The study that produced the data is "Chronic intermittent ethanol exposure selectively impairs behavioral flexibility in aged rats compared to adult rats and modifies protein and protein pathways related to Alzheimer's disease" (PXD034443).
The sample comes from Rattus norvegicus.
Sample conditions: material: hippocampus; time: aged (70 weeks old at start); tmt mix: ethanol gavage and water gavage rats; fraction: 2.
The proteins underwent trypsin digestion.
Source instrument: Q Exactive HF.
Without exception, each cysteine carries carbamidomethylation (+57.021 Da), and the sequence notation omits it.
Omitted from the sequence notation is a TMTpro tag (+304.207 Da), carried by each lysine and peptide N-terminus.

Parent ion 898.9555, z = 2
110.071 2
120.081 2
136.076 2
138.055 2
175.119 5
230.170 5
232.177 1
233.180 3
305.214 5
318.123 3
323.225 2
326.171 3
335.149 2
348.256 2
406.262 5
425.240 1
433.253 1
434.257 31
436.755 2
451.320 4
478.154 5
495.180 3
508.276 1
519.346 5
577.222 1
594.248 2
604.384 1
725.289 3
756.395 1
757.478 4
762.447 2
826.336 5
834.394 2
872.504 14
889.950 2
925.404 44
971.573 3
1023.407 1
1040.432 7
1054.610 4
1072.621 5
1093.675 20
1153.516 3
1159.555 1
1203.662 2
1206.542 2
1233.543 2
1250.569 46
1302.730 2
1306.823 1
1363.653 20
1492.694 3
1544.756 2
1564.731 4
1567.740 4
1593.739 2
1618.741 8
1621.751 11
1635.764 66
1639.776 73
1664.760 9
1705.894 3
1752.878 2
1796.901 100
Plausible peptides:
1. ELPIDVTMVCCR, probability 99%
Mods: only the fixed ones; Intensity explained: 58%; Bond coverage: 11 of 11; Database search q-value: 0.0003; Taxon: Rattus norvegicus
Matched peaks:
m/z 175.119: y1
m/z 335.149: y2
m/z 495.180: y3
m/z 594.248: y4
m/z 725.289: y5
m/z 826.336: y6
m/z 925.404: y7
m/z 1040.432: y8
m/z 1153.516: y9
m/z 1250.569: y10
m/z 1363.653: y11
m/z 434.257: b1
m/z 757.478: b4
m/z 872.504: b5
m/z 971.573: b6
m/z 1072.621: b7
m/z 1203.662: b8
m/z 1302.730: b9
m/z 318.123: y2-NH3
m/z 478.154: y3-NH3
m/z 577.222: y4-NH3
m/z 1023.407: y8-NH3
m/z 1233.543: y10-NH3
m/z 1054.610: b7-H2O
m/z 406.262: a1
m/z 519.346: a2
m/z 889.950: prec-H2O²⁺
m/z 1796.901: prec
m/z 326.171: int. PID
m/z 425.240: int. PIDV
m/z 305.214: whole tag